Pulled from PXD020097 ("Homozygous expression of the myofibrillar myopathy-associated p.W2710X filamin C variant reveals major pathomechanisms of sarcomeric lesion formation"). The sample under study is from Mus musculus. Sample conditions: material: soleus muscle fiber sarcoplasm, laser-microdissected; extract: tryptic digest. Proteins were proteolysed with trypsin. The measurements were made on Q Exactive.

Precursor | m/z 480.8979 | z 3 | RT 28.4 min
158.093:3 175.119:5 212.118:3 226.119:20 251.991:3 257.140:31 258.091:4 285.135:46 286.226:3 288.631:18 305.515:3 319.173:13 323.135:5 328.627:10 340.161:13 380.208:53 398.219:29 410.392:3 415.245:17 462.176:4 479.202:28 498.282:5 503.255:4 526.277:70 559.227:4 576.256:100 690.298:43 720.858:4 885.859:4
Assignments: 158.09 -> y1-NH3+, 175.12 -> y1+, 226.12 -> internal QP, 257.14 -> a2+, 258.09 -> internal PC(+57.02), 285.14 -> b2+, 288.63 -> y5++, 319.17 -> y3+, 340.16 -> internal PQN, 380.21 -> b3-H2O+, 398.22 -> b3+, 462.18 -> y4-NH3+, 479.20 -> y4+, 498.28 -> a4+, 526.28 -> b4+, 559.23 -> y5-NH3+, 576.26 -> y5+, 690.30 -> y6+
Rank 1: HFIQPQNPC(+57.02)GSR, 99%
Mods: carbamidomethylation on C9 | Calculated monoisotopic mass: 1439.6728 Da | Precursor mass error: -0.7 ppm | Share of listed intensity explained: 89% | Bonds covered: 8 of 11 | Protein match: Myotilin (Myot, Q9JIF9) | Protein positions: 9-20 | Neutral mass: 1439.672 Da | Order not shown by the fragments: H1-F2, P5-Q6, G10-S11